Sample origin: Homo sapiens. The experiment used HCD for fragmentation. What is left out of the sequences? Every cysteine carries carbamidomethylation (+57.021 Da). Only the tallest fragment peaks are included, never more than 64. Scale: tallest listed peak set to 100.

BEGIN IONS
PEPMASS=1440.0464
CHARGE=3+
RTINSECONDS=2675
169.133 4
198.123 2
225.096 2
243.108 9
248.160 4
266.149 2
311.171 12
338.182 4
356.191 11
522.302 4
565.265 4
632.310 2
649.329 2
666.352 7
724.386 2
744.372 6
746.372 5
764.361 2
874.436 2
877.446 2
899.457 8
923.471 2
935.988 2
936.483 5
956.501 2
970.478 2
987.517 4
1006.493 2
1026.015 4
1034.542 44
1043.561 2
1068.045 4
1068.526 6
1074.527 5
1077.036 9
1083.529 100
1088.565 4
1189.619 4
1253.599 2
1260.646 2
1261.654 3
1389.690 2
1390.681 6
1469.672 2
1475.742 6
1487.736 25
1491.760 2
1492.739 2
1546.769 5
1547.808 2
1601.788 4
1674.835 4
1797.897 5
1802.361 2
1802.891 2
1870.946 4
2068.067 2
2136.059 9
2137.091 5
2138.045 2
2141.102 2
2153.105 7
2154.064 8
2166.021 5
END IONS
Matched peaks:
* 248.160 = y2
* 311.171 = int(PVN)
* 356.191 = int(QNL)
* 565.265 = y5
* 744.372 = y14++
* 746.372 = b14-H2O++
* 764.361 = y7
* 877.446 = y8
* 899.457 = y17++
* 1006.493 = y9
* 1068.045 = y20-H2O++
* 1068.526 = y20-NH3++
* 1077.036 = y20++
* 1390.681 = y13
* 1487.736 = y14
* 1601.788 = y15
* 1797.897 = y17
* 2136.059 = y20-NH3
* 2153.105 = y20
Candidate: FLSRVQADEFASSAPDSAERQNLPVNPPSSLEIAQAMDTK isolated at M+1 - 0.90
Modifications: none
Elemental formula: C185H294N52O65S
Calculated mass: 4316.1019 Da
Explained intensity: 32%